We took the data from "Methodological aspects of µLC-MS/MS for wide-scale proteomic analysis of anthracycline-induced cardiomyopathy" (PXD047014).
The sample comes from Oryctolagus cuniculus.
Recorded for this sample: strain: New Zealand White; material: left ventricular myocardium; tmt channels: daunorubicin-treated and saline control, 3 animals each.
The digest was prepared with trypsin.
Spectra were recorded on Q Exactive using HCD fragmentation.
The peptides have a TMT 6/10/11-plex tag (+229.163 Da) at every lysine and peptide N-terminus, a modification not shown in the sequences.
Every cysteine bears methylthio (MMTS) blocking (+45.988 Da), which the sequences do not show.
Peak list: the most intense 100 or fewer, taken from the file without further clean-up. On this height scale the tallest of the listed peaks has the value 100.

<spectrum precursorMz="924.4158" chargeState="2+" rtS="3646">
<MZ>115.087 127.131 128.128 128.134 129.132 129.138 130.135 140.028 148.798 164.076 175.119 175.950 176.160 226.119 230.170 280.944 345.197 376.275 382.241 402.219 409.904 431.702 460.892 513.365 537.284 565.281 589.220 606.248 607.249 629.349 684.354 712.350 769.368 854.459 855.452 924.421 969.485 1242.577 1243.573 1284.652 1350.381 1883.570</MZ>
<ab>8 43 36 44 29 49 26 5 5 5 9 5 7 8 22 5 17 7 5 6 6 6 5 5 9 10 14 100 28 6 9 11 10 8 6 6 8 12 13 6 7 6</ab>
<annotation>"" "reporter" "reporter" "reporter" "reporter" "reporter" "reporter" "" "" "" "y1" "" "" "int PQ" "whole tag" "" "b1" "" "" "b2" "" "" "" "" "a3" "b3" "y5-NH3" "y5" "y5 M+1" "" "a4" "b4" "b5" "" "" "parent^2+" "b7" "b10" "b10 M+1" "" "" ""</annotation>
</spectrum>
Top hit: DGYFGLSASDPQGCR
Match confidence: 99%
Modified residues: only the fixed ones | Elemental formula: C75[13C]4H119N20[15N]O26S2 | Theoretical neutral mass: 1846.8181 Da | Error: -0.6 ppm | Share of listed intensity explained: 82% | Bond coverage: 8 of 14 | Source protein: Laminin subunit beta 2 (LAMB2, G1SN83) | Position in protein: 457-471